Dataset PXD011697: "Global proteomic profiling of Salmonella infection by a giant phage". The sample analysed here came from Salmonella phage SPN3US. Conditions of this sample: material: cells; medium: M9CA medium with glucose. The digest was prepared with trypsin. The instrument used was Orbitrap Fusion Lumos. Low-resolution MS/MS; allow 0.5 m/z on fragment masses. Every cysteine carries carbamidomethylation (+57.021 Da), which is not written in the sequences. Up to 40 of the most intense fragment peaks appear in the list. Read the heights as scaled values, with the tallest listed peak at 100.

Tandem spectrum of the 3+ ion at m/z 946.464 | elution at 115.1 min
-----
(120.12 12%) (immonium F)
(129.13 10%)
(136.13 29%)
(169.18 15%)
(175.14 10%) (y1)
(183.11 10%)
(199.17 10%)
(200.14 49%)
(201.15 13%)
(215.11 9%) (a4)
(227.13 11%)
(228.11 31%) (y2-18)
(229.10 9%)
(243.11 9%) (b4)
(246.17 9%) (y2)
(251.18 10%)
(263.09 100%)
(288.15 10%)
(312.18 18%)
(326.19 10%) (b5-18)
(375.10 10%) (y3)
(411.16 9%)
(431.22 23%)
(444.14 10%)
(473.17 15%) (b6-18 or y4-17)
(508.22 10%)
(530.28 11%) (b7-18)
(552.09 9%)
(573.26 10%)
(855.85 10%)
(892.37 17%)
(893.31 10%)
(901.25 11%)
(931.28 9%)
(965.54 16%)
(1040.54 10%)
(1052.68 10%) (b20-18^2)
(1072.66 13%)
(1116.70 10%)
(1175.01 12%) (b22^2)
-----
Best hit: GGAGTFGFTILQETTHLM[Oxidation]ENLLDEAR
Match confidence: low, 60%
Neutral mass: 2836.370 Da